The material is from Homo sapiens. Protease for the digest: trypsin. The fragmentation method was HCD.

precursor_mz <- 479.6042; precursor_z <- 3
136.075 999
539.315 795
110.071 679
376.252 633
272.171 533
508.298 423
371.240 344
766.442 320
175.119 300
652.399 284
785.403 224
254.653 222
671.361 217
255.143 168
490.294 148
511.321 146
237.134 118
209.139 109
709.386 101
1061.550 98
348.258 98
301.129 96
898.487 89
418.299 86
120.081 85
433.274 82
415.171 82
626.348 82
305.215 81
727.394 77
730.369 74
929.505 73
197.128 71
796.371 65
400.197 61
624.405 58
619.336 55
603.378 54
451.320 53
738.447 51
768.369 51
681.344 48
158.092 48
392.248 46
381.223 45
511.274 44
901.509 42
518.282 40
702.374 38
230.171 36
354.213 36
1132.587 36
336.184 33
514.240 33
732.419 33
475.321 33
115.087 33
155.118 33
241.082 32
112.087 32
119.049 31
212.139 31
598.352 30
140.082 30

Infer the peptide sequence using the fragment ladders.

In neutral form, the 3+ precursor at m/z 479.6042 has a mass of 1435.791 Da.

y ions, from the C-terminus, starting at water plus a proton (19.018):
y1 175.119: +156.101 = R
y2 272.171: +97.052 = P
y3 371.240: +99.069 = V
y4 508.298: +137.058 = H
y5 671.361: +163.063 = Y
y6 785.403: +114.042 = N
y7 898.487: +113.084 = L/I
y8 1061.550: +163.063 = Y
Between the last y ion and the whole peptide (MH+): 375.25 = A with the terminal +304.21

Take a proton (1.007) as the start and read the b series from the N-terminus:
b1 376.252: +375.245 = A with the terminal +304.21
b2 539.315: +163.063 = Y
b3 652.399: +113.084 = L/I
b4 766.442: +114.043 = N
b5 929.505: +163.063 = Y

[+304.2071]-AYLNYHVPR, calculated mass 1435.790 Da, is the peptide that was matched. Note that the steps do not separate L from I.

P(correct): 99%
Peak annotations: imm(Y) = 136.075; b2 = 539.315; imm(H) = 110.071; b1 = 376.252; y2 = 272.171; y4 = 508.298; y3 = 371.240; b4 = 766.442; y1 = 175.119; b3 = 652.399; y6 = 785.403; y4²⁺ = 254.653; y5 = 671.361; y2-NH3 = 255.143; a2 = 511.321; HV internal = 237.134; HV-CO internal = 209.139; y8 = 1061.550; a1 = 348.258; YH internal = 301.129; y7 = 898.487; NYH internal = 415.171; cleaved tag = 305.215; b5 = 929.505; VP internal = 197.128; YHV internal = 400.197; a3 = 624.405; a4 = 738.447; y1-NH3 = 158.092; a5 = 901.509; y3-NH3 = 354.213; y5²⁺ = 336.184; NYHV internal = 514.240; imm(R-NH3) = 112.087